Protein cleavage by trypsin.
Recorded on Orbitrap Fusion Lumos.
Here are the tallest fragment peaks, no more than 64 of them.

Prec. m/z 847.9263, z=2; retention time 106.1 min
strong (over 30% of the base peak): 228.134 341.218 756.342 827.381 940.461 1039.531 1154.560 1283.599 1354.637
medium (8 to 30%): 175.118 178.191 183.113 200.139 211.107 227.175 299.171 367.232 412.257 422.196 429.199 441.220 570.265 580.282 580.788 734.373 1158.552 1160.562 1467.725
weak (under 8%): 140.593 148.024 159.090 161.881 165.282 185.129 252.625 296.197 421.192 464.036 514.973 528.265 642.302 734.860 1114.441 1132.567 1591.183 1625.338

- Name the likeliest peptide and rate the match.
  INLAEDVLAWEHER
Match confidence: very strong, 99%

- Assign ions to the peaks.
  228.134 [b2] | 940.461 [y7] | 1354.637 [y11] | 827.381 [y6] | 1283.599 [y10] | 1154.560 [y9] | 756.342 [y5] | 1039.531 [y8] | 341.218 [b3] | 441.220 [y3] | 1467.725 [y12] | 570.265 [y4] | 200.139 [a2] | 175.118 [y1] | 211.107 [b2-NH3] | 734.373 [y12(2+)] | 429.199 [internal LAED] | 299.171 [internal NLA] | 412.257 [b4] | 185.129 [internal LA] | 642.302 [y10(2+)] | 159.090 [imm(W)]

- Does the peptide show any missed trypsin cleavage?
  None were missed.

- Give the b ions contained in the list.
  b2, b3 and b4.

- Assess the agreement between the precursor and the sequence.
  With a calculated m/z of 847.9285, the error comes to -2.6 ppm.

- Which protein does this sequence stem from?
  BOS complex subunit NCLN (NCLN, Q969V3), residues 361 to 374.